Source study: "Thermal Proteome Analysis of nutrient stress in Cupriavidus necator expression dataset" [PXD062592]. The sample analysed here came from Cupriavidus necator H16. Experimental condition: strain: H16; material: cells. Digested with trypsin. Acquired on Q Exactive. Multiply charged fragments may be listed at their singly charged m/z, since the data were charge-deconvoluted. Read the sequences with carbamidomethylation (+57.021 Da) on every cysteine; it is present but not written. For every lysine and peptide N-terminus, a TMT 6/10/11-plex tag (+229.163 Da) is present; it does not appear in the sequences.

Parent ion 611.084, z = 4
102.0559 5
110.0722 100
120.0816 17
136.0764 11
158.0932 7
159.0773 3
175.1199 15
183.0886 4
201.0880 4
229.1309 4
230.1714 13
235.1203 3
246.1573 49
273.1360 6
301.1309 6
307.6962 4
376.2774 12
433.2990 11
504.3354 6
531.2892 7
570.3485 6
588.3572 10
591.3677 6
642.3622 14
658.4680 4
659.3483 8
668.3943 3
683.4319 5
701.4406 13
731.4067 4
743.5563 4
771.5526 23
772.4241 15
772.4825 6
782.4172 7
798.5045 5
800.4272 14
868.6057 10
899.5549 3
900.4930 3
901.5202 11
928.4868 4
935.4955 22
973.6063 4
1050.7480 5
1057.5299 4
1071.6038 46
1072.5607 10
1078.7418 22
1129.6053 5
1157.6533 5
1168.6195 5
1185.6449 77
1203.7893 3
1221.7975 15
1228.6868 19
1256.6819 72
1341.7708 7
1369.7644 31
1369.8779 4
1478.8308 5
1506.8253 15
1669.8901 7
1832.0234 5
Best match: RVEAITGDNALHYLQGLDAR [firm, 99%]
PTMs: only the fixed ones | Chemical formula: C103[13C]4H174N31[15N]O33 | Cleavages seen: 13 of 19 | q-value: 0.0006 | Source protein: Alanine--tRNA ligase (alaS, Q0K823) | Protein's organism: Cupriavidus necator | Precursor neutral mass: 2440.307 Da
Explained peaks: [(102.0559, "immonium E"), (110.0722, "immonium H"), (136.0764, "immonium Y"), (158.0932, "y1-17"), (159.0773, "internal-TG"), (175.1199, "y1"), (201.0880, "internal-EA"), (229.1309, "y2-17"), (230.1714, "tag ion"), (246.1573, "y2"), (273.1360, "internal-HY-28"), (301.1309, "internal-HY"), (307.6962, "b3(2+)"), (531.2892, "y5"), (659.3483, "y6"), (668.3943, "b4-17"), (798.5045, "b5"), (899.5549, "b6"), (935.4955, "y8"), (1071.6038, "b8"), (1072.5607, "y9"), (1157.6533, "a9"), (1168.6195, "b9-17"), (1185.6449, "b9"), (1228.6868, "a10"), (1256.6819, "b10"), (1341.7708, "a11"), (1369.7644, "b11"), (1478.8308, "a12"), (1506.8253, "b12"), (1669.8901, "b13")]